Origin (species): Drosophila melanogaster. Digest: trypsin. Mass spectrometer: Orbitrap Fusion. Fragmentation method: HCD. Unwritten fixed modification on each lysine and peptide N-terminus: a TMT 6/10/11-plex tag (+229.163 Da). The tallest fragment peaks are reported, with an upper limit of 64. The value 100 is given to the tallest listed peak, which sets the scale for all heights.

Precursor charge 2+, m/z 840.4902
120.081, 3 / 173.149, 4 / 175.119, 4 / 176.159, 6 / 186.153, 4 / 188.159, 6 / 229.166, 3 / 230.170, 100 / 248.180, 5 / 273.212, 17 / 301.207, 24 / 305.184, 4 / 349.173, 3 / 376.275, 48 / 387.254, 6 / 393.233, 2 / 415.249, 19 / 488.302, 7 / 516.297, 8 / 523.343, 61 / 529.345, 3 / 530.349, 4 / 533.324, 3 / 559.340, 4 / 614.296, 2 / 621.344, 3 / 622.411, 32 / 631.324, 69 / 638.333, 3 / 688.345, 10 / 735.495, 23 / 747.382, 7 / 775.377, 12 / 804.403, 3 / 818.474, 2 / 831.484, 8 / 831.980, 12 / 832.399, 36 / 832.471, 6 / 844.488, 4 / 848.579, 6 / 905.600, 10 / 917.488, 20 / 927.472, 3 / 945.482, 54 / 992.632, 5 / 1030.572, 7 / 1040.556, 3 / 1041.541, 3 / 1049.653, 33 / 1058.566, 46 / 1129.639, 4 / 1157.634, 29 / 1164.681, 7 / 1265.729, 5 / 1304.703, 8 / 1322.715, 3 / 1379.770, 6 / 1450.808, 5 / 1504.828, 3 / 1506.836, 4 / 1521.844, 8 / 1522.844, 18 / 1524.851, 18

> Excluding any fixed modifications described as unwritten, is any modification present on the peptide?
No, none.

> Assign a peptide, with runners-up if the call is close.
ANTDGSGLLVFK
Confidence in the match: 99%
Other possibilities: none close

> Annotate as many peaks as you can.
376.275 -> y_1 | 523.343 -> y_2 | 622.411 -> y_3 | 735.495 -> y_4 | 848.579 -> y_5 | 905.600 -> y_6 | 992.632 -> y_7 | 1049.653 -> y_8 | 1164.681 -> y_9 | 1265.729 -> y_10 | 1379.770 -> y_11 | 301.207 -> b_1 | 415.249 -> b_2 | 516.297 -> b_3 | 631.324 -> b_4 | 688.345 -> b_5 | 775.377 -> b_6 | 832.399 -> b_7 | 945.482 -> b_8 | 1058.566 -> b_9 | 1157.634 -> b_10 | 1304.703 -> b_11 | 614.296 -> b_4-NH3 | 927.472 -> b_8-H2O | 1040.556 -> b_9-H2O | 1041.541 -> b_9-NH3 | 273.212 -> a_1 | 387.254 -> a_2 | 488.302 -> a_3 | 747.382 -> a_6 | 804.403 -> a_7 | 917.488 -> a_8 | 1030.572 -> a_9 | 1129.639 -> a_10 | 831.484 -> precursor-H2O 2+ | 831.980 -> precursor-NH3 2+ | 120.081 -> imm. F | 230.170 -> cleaved tag

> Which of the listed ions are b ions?
b1, b2, b3, b4, b5, b6, b7, b8, b9, b10 and b11.

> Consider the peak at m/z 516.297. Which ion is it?
m/z 516.297: b_3, the first 3 residues (ANT), charge 1+.

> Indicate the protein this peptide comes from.
Megalin, isoform A (mgl, A8JTM7), residues 958 to 969.

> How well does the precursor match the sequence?
The error is -0.1 ppm relative to the theoretical m/z of 840.4903.